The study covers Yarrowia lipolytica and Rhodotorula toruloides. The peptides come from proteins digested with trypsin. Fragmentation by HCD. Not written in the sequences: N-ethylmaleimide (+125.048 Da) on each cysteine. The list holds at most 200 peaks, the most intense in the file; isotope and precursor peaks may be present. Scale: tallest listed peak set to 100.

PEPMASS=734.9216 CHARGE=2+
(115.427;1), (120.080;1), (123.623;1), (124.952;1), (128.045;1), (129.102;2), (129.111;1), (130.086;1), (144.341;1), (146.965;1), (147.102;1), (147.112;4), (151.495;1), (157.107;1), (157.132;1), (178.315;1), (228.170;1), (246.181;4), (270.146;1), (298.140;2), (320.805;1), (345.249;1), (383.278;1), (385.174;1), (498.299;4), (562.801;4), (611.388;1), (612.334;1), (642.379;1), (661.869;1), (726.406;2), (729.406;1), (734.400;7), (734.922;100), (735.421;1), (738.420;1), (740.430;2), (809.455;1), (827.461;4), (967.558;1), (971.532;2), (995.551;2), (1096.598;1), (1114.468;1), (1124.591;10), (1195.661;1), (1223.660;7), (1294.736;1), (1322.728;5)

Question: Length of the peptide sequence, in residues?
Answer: The peptide has 13 residues.

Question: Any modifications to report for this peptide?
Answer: Modifications to report: none.

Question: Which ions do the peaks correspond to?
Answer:
y1 147.112
y2 246.181
y3 345.249
y6 642.379
y7 729.406
y9 971.532
b3 383.278
b4 498.299
b5 611.388
b6 740.430
b7 827.461
b9 995.551
b10 1124.591
b10++ 562.801
b11 1223.660
b11++ 612.334
b12 1322.728
b12++ 661.869
y1-H2O 129.102
y1-NH3 130.086
y2-H2O 228.170
y12-H2O 1294.736
b7-H2O 809.455
a9 967.558
a10 1096.598
a11 1195.661
precursor-NH3++ 726.406
precursor++ 734.922
internal-PAE 298.140
precursor++ 13C 735.421

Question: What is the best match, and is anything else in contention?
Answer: RLIDLESPAEVVK [very strong]

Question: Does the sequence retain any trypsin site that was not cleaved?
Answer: 1, after R1.

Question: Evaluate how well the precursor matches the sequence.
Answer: The calculated m/z is 734.9221, so the error is -0.7 ppm.

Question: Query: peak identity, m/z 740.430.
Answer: The ion observed at m/z 740.430 is b6. It represents the first 6 residues (RLIDLE), charge 1+.